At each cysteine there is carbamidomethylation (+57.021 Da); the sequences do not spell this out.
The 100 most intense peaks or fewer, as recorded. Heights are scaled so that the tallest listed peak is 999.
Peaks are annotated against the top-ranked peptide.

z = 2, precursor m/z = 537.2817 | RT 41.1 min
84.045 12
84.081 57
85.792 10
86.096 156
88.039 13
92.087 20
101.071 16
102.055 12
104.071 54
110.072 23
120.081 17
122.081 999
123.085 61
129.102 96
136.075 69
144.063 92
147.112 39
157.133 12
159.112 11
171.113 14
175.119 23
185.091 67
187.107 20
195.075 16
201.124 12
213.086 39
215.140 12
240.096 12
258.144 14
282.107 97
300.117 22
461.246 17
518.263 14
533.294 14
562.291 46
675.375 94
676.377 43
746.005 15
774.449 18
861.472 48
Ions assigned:
* 86.096 = immonium L/I
* 88.039 = a1
* 175.119 = y1
* 185.091 = a2
* 195.075 = b2-H2O
* 213.086 = b2
* 282.107 = b3-H2O
* 300.117 = b3
* 461.246 = y4
* 562.291 = y5
* 675.375 = y6
* 676.377 = y6 M+1
* 774.449 = y7
* 861.472 = y8
Peptide matches:
1) DPSVITNTAR | high
Formula: C44H76N14O17
Mass error: -2.3 ppm
Backbone bonds with an ion: 6 of 9

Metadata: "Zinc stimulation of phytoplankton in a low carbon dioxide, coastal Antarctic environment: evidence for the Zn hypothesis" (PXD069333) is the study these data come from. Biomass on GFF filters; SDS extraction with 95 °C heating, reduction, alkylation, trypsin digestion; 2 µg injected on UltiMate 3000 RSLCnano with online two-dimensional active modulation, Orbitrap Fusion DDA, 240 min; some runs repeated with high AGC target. Recorded for this sample: organism: marine phytoplankton community (marine metagenome); material: seawater particulate biomass on GFF filter; setting: coastal Antarctic surface ocean, shipboard incubation; treatment: zinc. Protease used: trypsin. Spectra from Orbitrap Fusion.